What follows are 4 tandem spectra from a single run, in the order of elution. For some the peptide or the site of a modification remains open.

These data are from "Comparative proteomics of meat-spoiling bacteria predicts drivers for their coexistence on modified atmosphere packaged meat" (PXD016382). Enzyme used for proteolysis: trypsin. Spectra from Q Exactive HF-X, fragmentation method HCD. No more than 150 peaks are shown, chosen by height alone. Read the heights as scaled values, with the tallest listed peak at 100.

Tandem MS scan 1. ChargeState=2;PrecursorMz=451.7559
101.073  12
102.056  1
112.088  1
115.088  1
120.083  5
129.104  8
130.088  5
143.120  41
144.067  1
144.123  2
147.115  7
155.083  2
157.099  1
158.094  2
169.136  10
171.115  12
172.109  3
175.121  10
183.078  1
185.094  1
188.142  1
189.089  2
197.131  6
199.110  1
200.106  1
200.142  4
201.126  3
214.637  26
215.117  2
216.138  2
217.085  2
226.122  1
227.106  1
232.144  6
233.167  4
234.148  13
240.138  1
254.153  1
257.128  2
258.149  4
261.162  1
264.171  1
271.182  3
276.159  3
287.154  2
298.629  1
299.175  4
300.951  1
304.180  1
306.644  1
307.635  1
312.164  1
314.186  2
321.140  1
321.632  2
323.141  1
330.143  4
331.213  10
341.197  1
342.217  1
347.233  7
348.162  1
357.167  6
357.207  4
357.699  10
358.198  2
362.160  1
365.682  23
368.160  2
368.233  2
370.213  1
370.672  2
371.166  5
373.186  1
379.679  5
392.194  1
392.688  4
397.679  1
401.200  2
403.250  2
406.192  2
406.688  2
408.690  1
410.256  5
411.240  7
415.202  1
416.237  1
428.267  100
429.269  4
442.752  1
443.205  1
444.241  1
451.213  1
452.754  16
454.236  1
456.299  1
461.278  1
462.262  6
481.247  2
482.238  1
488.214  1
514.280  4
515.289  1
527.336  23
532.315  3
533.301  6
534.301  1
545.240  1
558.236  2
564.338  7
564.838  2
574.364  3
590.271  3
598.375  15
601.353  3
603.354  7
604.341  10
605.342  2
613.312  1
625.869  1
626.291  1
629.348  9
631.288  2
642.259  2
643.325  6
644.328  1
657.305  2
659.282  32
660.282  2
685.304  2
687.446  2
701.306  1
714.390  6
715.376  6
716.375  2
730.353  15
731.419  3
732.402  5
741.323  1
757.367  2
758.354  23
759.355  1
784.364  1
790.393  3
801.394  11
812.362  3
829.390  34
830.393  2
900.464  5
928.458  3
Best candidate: GLQAAN[+0.9840]ISK
Certainty: confident
Matched peaks: 147.115 is y1; 234.148 is y2; 347.233 is y3; 462.262 is y4; 533.301 is y5; 604.341 is y6; 732.402 is y7; 171.115 is b2; 299.175 is b3; 370.213 is b4; 129.104 is y1-H2O; 130.088 is y1-NH3; 216.138 is y2-H2O; 515.289 is y5-H2O; 258.149 is y5-H2O^2+; 714.390 is y7-H2O; 715.376 is y7-NH3; 357.699 is y7-H2O^2+; 143.120 is a2; 271.182 is a3; 342.217 is a4; 442.752 is parent-H2O^2+; 101.073 is imm Q; 144.123 is a2 M+1; 358.198 is y7-H2O^2+ M+1; 534.301 is y5 M+1; 605.342 is y6 M+1; 716.375 is y7-NH3 M+1

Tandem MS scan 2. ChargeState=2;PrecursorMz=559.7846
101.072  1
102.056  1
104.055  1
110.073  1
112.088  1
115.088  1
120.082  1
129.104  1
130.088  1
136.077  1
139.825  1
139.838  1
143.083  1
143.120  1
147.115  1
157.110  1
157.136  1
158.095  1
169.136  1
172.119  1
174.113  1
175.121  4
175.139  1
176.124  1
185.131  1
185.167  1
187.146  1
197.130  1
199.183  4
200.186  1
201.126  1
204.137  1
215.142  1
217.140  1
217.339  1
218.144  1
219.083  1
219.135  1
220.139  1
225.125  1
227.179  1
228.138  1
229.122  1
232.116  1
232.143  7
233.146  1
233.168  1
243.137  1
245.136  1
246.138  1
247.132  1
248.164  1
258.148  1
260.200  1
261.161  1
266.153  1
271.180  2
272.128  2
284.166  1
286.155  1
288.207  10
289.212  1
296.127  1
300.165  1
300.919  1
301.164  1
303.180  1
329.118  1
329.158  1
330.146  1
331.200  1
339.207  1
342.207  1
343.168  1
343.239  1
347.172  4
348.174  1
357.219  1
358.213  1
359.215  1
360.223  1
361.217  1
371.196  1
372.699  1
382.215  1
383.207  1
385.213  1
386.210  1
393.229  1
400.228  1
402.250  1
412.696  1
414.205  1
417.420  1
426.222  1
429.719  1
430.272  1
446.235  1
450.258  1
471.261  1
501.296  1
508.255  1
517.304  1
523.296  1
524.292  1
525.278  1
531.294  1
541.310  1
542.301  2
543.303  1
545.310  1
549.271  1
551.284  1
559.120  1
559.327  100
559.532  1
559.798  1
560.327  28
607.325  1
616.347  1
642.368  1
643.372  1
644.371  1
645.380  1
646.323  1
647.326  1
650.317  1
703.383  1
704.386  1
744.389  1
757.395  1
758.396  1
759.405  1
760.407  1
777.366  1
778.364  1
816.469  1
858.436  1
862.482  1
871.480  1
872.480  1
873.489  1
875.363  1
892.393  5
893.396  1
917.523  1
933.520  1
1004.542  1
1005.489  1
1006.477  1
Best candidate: LIDMDEVQR
Certainty: confident
Matched peaks: 175.121 is y1; 303.180 is y2; 402.250 is y3; 531.294 is y4; 266.153 is y4^2+; 646.323 is y5; 777.366 is y6; 892.393 is y7; 1005.489 is y8; 227.179 is b2; 342.207 is b3; 157.110 is y1-H2O; 158.095 is y1-NH3; 286.155 is y2-NH3; 875.363 is y7-NH3; 199.183 is a2; 101.072 is imm Q; 102.056 is imm E; 104.055 is imm M; 112.088 is imm R-NH3; 176.124 is y1 M+1; 200.186 is a2 M+1; 647.326 is y5 M+1; 778.364 is y6 M+1; 893.396 is y7 M+1

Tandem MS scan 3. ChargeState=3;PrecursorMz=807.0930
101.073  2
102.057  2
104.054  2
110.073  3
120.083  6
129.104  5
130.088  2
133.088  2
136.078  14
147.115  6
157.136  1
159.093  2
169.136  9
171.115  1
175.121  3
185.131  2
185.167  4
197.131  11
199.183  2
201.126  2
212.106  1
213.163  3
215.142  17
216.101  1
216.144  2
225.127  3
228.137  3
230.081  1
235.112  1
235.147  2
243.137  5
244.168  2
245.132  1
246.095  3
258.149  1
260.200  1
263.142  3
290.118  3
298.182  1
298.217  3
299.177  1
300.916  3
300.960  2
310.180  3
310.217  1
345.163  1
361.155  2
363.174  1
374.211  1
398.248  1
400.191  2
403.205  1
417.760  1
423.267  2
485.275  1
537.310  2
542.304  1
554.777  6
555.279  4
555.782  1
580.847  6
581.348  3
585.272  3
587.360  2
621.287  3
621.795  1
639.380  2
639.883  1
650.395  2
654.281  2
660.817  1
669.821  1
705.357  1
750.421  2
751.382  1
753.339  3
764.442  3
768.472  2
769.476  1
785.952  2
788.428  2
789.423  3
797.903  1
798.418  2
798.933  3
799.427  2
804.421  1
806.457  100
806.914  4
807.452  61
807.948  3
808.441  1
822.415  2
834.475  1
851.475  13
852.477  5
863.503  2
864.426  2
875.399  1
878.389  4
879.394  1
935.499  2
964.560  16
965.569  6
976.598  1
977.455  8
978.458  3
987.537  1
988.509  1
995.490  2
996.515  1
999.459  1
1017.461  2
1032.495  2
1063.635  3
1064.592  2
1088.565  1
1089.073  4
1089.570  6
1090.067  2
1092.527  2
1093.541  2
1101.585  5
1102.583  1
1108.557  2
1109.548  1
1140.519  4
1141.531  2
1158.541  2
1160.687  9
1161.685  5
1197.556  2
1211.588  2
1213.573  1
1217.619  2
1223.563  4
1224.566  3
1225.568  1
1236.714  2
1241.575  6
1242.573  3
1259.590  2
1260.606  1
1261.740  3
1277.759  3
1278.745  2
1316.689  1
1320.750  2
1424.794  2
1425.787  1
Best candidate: ELANGYQ[-17.0265]HVYTPVLSNLNLYK
Certainty: doubtful
Other contenders: ELAN[-17.0265]GYQHVYTPVLSNLNLYK (doubtful)
Matched peaks (top candidate): 147.115 is y1; 310.180 is y2; 423.267 is y3; 537.310 is y4; 650.395 is y5; 764.442 is y6; 851.475 is y7; 964.560 is y8; 1063.635 is y9; 1160.687 is y10; 580.847 is y10^2+; 1261.740 is y11; 1424.794 is y12; 1089.073 is y19^2+; 243.137 is b2; 1158.541 is b10; 1259.590 is b11; 129.104 is y1-H2O; 130.088 is y1-NH3; 374.211 is y6-NH3^2+; 225.127 is b2-H2O; 878.389 is b8-H2O; 977.455 is b9-H2O; 1140.519 is b10-H2O; 1241.575 is b11-H2O; 621.287 is b11-H2O^2+; 669.821 is b12-H2O^2+; 102.057 is a1; 215.142 is a2; 157.136 is internal-LA-CO; 169.136 is internal-PV-CO; 185.131 is internal-LA; 185.167 is internal-VL-CO; 197.131 is internal-PV; 201.126 is internal-LS; 213.163 is internal-VL; 228.137 is internal-NL; 235.147 is internal-VY-CO; 263.142 is internal-VY; 298.182 is internal-TPV; 299.177 is internal-LAN; 310.217 is internal-PVL; 110.073 is imm H; 136.078 is imm Y; 216.144 is a2 M+1; 581.348 is y10^2+ M+1; 852.477 is y7 M+1; 879.394 is b8-H2O M+1; 965.569 is y8 M+1; 978.458 is b9-H2O M+1; 1089.570 is y19^2+ M+1; 1090.067 is y19^2+ M+2; 1141.531 is b10-H2O M+1; 1161.685 is y10 M+1; 1242.573 is b11-H2O M+1; 1425.787 is y12 M+1

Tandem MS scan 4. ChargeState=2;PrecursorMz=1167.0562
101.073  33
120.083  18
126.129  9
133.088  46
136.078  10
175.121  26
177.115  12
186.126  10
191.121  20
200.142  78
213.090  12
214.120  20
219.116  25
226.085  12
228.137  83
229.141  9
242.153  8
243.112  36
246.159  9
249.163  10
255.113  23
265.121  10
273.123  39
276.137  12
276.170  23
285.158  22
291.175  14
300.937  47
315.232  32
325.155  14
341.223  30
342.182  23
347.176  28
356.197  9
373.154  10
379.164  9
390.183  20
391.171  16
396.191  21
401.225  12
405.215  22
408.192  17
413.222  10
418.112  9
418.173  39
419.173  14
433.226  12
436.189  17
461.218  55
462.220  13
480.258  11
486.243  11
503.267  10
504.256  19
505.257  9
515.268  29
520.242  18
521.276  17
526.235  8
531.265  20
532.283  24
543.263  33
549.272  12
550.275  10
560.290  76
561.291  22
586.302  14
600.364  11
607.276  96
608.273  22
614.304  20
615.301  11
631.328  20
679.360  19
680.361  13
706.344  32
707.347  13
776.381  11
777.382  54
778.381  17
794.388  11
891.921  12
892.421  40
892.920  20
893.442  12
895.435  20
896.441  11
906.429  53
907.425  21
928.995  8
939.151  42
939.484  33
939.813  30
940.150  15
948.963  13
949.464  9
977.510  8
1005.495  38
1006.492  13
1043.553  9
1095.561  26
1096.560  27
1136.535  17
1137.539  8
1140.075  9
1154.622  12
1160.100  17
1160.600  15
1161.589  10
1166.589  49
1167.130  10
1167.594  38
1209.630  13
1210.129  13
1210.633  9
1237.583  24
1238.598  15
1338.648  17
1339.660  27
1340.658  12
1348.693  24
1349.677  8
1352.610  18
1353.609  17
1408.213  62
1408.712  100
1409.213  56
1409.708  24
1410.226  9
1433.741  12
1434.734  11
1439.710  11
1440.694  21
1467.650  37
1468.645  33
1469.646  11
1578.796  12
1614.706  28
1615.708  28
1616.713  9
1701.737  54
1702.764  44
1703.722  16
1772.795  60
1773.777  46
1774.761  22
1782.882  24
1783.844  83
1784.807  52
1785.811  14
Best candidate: GNTYLPDMTGWSLTDAQSFAR via the M+2 peak
Certainty: fairly confident
Matched peaks: 175.121 is y1; 246.159 is y2; 480.258 is y4; 679.360 is y6; 794.388 is y7; 895.435 is y8; 1095.561 is y10; 1338.648 is y12; 1439.710 is y13; 891.921 is y16^2+; 273.123 is b3; 436.189 is b4; 549.272 is b5; 776.381 is y7-H2O; 255.113 is b3-H2O; 418.173 is b4-H2O; 531.265 is b5-H2O; 408.192 is a4; 521.276 is a5; 101.073 is imm Q; 120.083 is imm F; 136.078 is imm Y; 419.173 is b4-H2O M+1; 550.275 is b5 M+1; 680.361 is y6 M+1; 777.382 is y7-H2O M+1; 778.381 is y7-H2O M+2; 892.421 is y16^2+ M+1; 892.920 is y16^2+ M+2; 896.441 is y8 M+1; 1096.560 is y10 M+1; 1339.660 is y12 M+1; 1340.658 is y12 M+2